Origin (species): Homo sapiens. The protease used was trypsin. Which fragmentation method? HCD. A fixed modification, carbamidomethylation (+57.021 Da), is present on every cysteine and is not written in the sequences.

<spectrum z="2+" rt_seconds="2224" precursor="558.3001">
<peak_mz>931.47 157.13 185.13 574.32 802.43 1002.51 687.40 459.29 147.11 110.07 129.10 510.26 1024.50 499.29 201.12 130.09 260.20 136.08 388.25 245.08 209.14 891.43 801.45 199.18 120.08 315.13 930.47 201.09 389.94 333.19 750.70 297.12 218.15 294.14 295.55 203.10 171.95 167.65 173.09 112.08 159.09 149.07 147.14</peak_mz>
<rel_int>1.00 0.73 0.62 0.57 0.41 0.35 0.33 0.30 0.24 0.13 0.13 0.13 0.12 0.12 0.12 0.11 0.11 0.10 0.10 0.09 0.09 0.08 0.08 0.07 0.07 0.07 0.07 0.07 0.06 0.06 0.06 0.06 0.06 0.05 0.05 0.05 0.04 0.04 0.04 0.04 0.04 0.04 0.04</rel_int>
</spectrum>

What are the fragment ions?
m/z 147.11: y1 +K
m/z 260.20: y2 +L
m/z 388.25: y3 +Q
m/z 459.29: y4 +A
m/z 574.32: y5 +D
m/z 687.40: y6 +I
m/z 802.43: y7 +N[Deamidated]
m/z 931.47: y8 +E
m/z 1002.51: y9 +A
m/z 185.13: b2 +LA
m/z 129.10: y1-H2O
m/z 130.09: y1-NH3
m/z 157.13: a2
m/z 173.09: AE-CO internal
m/z 201.09: AE internal
m/z 245.08: EN[Deamidated] internal
m/z 315.13: DAQ internal

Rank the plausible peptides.
LAEN[Deamidated]IDAQLK
Confidence in the match: 0.99
Competing matches: none in contention

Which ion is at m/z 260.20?
m/z 260.20 is y2: the last 2 residues (LK), charge 1+.

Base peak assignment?
Identity of m/z 931.47: y8 - the last 8 residues (ENIDAQLK), charge 1+.

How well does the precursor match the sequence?
m/z calculated: 558.3008. Resulting error: -1.2 ppm.